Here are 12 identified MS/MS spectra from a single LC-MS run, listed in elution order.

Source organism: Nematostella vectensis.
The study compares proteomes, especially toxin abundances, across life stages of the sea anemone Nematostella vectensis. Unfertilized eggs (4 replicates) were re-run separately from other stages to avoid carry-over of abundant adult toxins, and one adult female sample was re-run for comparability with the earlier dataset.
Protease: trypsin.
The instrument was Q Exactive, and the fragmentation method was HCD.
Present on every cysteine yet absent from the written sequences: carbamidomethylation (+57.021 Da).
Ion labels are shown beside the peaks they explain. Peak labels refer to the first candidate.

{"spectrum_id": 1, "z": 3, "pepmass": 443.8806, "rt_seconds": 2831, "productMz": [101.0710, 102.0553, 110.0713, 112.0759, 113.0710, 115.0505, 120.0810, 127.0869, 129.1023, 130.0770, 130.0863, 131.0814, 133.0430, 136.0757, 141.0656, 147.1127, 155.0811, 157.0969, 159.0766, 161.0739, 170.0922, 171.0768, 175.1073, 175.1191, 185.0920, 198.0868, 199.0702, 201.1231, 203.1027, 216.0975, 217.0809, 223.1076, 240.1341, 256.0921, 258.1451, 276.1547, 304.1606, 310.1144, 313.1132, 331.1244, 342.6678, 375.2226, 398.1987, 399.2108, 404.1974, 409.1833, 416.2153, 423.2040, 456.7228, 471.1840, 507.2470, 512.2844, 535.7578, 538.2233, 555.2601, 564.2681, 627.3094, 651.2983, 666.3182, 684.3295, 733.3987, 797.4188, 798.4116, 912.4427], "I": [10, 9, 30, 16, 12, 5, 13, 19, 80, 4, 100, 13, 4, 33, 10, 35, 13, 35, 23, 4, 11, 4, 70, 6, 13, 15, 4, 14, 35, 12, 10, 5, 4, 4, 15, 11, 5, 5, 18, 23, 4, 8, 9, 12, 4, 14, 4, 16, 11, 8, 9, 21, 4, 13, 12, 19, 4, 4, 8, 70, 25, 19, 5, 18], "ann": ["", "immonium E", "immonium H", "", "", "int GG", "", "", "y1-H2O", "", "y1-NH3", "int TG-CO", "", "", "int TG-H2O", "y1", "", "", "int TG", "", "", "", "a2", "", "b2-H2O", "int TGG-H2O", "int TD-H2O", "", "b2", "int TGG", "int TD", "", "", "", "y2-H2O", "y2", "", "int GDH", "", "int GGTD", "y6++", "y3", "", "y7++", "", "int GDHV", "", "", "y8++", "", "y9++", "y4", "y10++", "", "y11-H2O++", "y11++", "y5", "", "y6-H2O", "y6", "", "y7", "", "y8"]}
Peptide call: TTGGTDIGDHVEK (confidence 0.99)
Molecular formula: C54H88N16O23 | Species: Nematostella vectensis | Stretches of unproven order: none

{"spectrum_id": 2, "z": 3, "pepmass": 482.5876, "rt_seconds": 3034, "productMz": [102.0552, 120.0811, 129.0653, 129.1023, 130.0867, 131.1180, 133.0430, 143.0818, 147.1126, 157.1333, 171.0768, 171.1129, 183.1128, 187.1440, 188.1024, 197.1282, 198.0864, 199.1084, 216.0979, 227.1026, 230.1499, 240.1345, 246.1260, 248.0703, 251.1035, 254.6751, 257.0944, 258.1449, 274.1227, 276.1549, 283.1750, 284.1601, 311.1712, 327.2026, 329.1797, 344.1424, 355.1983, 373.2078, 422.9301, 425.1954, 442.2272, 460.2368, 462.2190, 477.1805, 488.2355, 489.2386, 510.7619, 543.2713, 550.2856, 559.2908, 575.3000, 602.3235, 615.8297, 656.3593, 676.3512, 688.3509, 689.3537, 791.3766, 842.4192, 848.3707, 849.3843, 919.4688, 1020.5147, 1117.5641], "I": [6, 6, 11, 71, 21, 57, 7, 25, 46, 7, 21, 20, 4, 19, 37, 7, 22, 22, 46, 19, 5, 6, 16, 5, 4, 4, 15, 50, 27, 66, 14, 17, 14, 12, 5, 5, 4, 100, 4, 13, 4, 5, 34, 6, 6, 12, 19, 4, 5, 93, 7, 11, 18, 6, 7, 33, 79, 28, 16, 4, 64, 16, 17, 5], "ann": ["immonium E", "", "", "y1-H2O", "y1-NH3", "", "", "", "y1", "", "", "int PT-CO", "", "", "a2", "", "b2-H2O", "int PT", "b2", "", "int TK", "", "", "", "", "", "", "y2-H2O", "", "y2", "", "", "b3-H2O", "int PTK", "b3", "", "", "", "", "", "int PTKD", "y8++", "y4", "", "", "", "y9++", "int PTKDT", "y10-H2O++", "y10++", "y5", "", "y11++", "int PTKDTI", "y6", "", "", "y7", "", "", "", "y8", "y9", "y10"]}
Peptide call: NTLPTKDTIADEK (confidence 0.99)
Molecular formula: C61H104N16O24 | Species: Nematostella vectensis | Stretches of unproven order: N1-T2, A10-D11

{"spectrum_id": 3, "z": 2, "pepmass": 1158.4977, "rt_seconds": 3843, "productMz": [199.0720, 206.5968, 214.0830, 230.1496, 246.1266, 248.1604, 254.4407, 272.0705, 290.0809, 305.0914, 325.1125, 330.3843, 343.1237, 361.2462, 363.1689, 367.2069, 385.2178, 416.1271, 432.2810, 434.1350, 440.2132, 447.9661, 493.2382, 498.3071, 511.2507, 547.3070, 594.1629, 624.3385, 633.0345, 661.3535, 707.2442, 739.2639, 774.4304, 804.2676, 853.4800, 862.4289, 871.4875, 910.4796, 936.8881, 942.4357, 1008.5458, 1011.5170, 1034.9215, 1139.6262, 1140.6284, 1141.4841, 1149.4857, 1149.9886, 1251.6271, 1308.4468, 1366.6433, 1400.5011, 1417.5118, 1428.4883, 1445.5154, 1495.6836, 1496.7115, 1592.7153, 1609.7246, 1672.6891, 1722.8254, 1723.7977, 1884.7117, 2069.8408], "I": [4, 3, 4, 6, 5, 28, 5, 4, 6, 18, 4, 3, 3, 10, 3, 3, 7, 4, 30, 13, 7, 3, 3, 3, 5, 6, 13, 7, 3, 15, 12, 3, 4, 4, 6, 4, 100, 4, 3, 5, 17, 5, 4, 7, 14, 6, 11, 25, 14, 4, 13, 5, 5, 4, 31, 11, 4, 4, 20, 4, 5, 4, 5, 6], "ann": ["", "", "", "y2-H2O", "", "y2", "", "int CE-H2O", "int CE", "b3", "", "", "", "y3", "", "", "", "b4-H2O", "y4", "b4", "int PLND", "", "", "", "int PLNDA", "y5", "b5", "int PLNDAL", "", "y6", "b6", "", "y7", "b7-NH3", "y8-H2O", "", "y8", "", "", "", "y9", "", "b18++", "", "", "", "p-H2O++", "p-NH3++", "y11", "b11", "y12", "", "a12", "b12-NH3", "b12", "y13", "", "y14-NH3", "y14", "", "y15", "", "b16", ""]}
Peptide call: SGCECLNEDNEHPLNDALTK (confidence 0.99)
Molecular formula: C92H146N28O38S2 | Species: Nematostella vectensis | Stretches of unproven order: S1-C3, N10-E11, T19-K20

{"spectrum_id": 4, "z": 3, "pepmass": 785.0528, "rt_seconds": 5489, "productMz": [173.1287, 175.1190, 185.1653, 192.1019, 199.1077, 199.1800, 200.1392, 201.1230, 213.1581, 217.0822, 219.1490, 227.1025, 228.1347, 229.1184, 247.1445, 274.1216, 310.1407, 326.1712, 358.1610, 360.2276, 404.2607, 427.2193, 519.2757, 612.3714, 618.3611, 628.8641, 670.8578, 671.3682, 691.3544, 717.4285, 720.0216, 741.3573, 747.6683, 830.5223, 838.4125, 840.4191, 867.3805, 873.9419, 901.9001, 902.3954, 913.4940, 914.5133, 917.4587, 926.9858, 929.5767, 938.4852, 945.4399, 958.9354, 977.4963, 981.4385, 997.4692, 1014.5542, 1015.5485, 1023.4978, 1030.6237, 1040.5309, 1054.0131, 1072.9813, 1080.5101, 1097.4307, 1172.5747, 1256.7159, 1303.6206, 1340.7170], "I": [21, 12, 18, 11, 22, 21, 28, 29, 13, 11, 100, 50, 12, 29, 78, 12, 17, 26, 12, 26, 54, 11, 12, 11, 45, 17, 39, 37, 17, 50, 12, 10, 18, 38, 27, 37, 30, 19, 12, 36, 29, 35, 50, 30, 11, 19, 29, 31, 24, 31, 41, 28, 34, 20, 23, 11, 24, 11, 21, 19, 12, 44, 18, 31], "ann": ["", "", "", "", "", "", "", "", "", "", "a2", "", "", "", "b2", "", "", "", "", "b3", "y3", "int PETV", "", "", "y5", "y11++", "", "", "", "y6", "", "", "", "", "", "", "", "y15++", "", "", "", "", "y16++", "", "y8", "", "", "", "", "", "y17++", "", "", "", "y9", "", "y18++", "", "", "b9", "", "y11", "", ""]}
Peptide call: FVLCSSCENPETVLVVDTRK (confidence 0.99)
Molecular formula: C100H165N27O34S2 | Species: Nematostella vectensis | Stretches of unproven order: F1-V2, S6-N9, P10-E11, V13-L14, V16-D17, T18-K20

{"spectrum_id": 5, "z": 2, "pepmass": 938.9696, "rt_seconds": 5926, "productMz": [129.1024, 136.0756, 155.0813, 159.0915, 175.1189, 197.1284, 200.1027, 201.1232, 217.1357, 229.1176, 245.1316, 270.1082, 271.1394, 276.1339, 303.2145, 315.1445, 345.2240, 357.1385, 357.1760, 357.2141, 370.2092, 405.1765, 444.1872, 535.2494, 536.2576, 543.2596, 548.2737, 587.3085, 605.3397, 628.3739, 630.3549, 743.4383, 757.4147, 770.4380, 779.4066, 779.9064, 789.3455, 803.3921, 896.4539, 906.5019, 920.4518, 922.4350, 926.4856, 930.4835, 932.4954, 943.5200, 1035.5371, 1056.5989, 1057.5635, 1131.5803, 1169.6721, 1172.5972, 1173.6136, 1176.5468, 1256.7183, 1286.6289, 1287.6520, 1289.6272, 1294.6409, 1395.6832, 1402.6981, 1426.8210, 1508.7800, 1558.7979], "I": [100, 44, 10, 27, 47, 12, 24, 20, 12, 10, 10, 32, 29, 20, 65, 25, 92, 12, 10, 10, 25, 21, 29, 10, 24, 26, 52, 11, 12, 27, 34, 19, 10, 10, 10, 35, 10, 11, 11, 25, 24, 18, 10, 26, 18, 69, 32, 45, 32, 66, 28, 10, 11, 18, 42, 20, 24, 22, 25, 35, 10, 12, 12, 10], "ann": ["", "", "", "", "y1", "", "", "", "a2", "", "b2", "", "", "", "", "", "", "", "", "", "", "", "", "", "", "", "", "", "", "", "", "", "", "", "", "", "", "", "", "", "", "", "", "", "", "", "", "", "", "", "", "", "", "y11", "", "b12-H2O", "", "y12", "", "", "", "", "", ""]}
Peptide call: IMETILQEATSSAEPTR (confidence 0.90)
Molecular formula: C78H133N21O30S | Species: Nematostella vectensis | Stretches of unproven order: I1-M2, E3-I5, Q7-T16

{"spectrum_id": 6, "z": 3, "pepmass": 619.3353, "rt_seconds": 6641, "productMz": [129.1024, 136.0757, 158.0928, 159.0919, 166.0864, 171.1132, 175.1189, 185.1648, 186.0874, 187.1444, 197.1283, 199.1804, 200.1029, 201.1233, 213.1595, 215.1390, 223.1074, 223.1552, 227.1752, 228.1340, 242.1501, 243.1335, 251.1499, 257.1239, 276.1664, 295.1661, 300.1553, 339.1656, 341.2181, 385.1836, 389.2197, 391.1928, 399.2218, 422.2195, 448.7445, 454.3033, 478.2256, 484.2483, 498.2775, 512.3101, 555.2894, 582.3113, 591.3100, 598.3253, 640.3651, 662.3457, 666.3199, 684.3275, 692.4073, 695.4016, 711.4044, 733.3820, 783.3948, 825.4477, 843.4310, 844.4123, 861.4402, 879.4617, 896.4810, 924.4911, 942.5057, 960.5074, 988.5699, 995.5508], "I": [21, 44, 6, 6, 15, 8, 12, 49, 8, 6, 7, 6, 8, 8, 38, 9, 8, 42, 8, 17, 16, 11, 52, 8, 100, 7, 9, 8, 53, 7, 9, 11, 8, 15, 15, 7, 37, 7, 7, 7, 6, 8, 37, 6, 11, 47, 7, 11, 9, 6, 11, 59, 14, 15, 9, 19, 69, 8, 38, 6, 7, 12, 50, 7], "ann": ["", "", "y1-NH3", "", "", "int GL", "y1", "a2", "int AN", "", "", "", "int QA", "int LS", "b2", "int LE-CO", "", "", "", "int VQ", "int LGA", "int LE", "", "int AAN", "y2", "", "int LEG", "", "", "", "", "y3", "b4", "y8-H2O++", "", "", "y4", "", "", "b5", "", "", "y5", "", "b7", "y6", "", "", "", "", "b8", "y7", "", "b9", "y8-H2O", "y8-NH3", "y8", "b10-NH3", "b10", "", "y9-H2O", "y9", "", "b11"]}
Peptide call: VLEGLGAANAVQAALSDTR (confidence 0.99)
Molecular formula: C78H134N24O28 | Species: Nematostella vectensis | Stretches of unproven order: V1-L2, E3-G4, G6-A7

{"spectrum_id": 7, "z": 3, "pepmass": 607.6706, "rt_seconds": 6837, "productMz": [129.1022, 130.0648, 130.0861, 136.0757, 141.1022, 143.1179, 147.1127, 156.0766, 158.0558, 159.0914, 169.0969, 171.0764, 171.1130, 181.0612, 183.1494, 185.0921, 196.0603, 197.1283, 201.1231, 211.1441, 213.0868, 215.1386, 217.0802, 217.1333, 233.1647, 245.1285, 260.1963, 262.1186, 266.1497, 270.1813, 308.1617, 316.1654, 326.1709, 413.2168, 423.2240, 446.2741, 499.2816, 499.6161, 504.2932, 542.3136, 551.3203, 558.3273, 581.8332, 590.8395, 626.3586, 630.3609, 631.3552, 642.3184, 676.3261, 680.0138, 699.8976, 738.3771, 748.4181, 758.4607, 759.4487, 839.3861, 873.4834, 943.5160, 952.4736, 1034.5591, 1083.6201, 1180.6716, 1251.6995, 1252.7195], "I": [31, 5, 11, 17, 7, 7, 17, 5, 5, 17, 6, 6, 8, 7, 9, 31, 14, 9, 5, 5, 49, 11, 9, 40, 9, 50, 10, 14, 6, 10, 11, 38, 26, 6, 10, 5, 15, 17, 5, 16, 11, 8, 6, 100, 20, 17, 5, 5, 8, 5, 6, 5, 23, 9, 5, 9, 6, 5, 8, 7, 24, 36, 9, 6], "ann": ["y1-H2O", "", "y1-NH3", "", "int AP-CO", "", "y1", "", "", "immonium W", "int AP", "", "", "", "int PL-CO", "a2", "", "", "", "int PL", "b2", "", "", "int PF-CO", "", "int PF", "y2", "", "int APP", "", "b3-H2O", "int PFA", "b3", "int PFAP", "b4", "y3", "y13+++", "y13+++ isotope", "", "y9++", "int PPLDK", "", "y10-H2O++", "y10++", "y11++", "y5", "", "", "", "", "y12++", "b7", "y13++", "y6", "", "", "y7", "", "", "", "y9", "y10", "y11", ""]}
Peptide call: DPLPFAPPLDKPSWLK (confidence 0.99)
Molecular formula: C89H133N19O22 | Stretches of unproven order: D1-P2, P8-L9, P12-S13

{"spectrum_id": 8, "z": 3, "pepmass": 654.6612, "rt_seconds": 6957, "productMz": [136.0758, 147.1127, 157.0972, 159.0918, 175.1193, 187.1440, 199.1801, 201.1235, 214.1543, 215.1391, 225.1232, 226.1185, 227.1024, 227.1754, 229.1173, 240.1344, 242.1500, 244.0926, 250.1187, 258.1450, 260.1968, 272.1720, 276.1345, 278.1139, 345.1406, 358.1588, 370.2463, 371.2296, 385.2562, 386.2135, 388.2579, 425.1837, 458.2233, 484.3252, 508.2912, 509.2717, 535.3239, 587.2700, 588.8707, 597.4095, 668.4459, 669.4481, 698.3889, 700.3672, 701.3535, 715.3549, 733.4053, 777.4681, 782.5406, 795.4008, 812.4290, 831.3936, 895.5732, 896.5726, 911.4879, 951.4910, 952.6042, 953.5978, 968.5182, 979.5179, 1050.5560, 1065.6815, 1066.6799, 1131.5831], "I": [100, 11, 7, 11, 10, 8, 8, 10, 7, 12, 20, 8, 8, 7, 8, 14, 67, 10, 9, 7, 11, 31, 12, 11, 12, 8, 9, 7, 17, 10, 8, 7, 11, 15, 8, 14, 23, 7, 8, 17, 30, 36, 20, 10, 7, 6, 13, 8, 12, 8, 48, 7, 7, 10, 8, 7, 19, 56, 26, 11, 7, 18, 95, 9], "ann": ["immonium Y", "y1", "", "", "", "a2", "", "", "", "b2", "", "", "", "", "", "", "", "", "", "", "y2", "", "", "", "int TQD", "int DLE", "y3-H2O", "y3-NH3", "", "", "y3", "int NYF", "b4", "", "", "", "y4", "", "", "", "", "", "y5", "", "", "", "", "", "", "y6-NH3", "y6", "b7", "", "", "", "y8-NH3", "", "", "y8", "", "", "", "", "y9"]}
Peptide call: ITQDLEMYGVNYFQIK (confidence 0.99)
Molecular formula: C90H136N20O27S | Species: Nematostella vectensis | Stretches of unproven order: I1-T2, Q3-D4, L5-M7, G9-V10

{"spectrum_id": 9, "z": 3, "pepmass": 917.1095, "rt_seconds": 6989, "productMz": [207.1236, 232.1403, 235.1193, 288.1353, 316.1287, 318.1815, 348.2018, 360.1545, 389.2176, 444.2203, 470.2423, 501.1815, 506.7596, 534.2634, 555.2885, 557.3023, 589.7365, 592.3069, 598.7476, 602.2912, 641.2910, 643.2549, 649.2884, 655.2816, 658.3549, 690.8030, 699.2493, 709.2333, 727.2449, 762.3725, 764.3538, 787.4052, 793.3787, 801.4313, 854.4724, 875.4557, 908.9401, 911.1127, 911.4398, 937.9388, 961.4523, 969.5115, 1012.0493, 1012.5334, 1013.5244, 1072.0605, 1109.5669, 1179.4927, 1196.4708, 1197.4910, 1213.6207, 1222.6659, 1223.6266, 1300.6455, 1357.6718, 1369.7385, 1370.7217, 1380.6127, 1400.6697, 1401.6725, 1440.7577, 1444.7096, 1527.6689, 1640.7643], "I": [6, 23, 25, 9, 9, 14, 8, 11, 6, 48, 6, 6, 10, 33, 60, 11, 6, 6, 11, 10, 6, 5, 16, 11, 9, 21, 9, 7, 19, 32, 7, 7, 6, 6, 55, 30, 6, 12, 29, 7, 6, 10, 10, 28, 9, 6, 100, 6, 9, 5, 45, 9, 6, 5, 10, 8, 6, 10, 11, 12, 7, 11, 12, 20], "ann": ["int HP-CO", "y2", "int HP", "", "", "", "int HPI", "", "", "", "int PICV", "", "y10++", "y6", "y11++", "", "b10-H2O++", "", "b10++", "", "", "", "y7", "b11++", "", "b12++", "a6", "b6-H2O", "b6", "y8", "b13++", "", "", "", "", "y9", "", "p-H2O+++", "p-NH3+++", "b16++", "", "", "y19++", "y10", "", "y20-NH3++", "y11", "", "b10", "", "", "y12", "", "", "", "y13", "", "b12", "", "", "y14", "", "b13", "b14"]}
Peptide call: EGCNEHPICVIAFLPHILDSGASGR (confidence 0.99)
Molecular formula: C118H185N35O37S2 | Species: Nematostella vectensis | Stretches of unproven order: E1-H6, P7-V10, S20-S23, G24-R25

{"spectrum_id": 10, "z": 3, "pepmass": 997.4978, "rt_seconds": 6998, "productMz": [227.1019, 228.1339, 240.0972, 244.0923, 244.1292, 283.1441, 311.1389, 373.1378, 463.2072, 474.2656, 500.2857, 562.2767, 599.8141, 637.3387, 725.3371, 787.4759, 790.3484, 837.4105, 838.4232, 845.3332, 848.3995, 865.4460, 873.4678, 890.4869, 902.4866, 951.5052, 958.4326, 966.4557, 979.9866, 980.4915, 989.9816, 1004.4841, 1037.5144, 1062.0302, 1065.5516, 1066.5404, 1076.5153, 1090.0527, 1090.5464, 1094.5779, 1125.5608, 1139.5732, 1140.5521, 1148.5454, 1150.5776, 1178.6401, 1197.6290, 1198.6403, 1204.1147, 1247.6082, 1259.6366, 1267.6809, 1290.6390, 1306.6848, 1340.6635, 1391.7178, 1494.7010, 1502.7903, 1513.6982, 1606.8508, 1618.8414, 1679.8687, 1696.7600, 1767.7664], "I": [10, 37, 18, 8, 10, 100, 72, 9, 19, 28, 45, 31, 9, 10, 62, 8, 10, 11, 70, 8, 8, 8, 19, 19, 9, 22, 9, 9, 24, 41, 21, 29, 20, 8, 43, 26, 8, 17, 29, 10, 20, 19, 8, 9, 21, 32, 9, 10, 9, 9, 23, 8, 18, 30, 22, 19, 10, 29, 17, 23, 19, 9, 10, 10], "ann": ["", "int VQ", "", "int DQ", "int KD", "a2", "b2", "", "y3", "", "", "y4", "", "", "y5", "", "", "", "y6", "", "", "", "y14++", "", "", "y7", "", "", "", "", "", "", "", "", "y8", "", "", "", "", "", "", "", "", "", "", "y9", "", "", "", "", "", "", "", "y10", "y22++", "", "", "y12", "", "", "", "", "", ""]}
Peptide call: YFYSDQNVDIKDPVQLNLLYVQCR (confidence 0.90)
Molecular formula: C135H204N34O41S | Species: Nematostella vectensis | Stretches of unproven order: Y1-F2, Y3-I10, K11-D12, P13-V14, Q22-R24

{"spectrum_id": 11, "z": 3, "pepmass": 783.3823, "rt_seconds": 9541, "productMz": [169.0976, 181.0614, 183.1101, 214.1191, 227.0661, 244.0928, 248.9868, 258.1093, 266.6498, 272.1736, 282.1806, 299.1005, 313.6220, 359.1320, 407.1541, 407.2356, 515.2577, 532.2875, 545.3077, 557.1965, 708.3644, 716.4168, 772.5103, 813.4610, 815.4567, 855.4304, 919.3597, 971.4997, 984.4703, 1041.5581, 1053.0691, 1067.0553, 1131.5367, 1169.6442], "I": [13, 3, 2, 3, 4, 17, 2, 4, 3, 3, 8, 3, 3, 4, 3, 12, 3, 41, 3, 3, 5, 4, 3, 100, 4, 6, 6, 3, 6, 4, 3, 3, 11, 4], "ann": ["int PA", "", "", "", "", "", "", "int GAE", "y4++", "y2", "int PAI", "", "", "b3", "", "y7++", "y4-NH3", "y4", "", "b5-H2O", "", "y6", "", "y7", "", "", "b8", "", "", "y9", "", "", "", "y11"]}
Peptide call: DGWESLCAFLGAEVPAIPYPR (confidence 0.90)
Molecular formula: C108H158N26O31S | Species: Nematostella vectensis | Stretches of unproven order: D1-W3, E4-A8, F9-L10, G11-A12, E13-V14, A16-I17, P18-Y19, P20-R21

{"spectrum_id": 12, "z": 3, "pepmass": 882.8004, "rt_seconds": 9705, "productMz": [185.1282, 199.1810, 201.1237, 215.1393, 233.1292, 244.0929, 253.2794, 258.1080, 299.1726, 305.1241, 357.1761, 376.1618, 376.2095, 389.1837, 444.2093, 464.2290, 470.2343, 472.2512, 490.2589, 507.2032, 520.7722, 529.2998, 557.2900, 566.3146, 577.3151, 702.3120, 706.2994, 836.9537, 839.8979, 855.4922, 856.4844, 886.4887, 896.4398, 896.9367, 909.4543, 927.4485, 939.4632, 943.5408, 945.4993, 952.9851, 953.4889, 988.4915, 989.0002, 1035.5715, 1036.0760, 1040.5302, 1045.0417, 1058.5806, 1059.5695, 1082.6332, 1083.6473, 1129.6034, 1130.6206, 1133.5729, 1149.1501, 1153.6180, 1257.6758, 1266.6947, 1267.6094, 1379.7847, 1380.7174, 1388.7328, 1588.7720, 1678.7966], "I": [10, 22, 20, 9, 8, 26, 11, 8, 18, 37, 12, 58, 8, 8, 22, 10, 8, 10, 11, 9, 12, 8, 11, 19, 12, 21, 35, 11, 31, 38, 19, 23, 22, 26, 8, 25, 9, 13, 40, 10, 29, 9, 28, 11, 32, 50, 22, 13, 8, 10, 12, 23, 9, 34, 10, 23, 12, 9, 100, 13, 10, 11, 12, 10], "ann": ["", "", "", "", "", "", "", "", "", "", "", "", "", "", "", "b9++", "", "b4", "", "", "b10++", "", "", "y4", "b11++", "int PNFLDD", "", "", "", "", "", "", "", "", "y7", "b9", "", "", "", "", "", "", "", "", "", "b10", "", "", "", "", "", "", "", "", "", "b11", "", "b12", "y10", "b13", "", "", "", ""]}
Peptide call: SRLDPDSVGIILLPNFLDDFFPR (confidence 0.90)
Molecular formula: C123H188N30O35 | Stretches of unproven order: S1-D4, P5-G9, P14-F16, L17-D19, F20-R23